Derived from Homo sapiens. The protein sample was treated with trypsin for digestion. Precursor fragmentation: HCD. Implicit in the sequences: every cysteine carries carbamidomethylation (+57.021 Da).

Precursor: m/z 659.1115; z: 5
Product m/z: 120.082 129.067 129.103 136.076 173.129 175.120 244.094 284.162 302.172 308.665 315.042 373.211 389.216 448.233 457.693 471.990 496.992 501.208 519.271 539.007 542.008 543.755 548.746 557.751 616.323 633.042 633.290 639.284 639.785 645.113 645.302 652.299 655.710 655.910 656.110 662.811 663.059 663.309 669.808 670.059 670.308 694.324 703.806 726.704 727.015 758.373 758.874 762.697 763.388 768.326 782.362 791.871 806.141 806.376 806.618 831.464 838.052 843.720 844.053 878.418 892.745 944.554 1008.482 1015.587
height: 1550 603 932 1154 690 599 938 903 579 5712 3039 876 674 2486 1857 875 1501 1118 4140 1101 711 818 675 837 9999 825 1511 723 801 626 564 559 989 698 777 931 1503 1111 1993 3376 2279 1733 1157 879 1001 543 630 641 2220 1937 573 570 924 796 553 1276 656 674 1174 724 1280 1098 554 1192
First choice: AGDFHRN[Deamidated]DSIYEELQKHDKEDFPASWR (99%)
PTMs: deamidation on N7
Precursor mass error: +5.9 ppm
Matched intensity: 55%
Bond coverage: 16 of 26
Protein match: Bis(5'-adenosyl)-triphosphatase (FHIT, P49789)
Residues: 104-130
Measured neutral mass: 3290.521 Da
Order taken from the database: A1-G2, F4-D8, L14-Q15, H17-E20, S25-W26
Fragment assignments:
120.08	immonium F
129.07	b2
136.08	immonium Y
175.12	y1
244.09	b3
308.67	y5++
448.23	y3
457.69	b8++
501.21	b9++
519.27	y4
548.75	b10-H2O++
557.75	b10++
616.32	y5
639.28	b11++
639.79	b11++ isotope
655.71	prec-NH3^5
655.91	prec-NH3^5 isotope
656.11	prec-NH3^5 2nd isotope
694.32	y11++
703.81	b12++
758.37	y12++
758.87	y12++ isotope
763.39	y6
768.33	b13++
843.72	b21+++
844.05	b21+++ isotope
878.42	y7
892.75	b22+++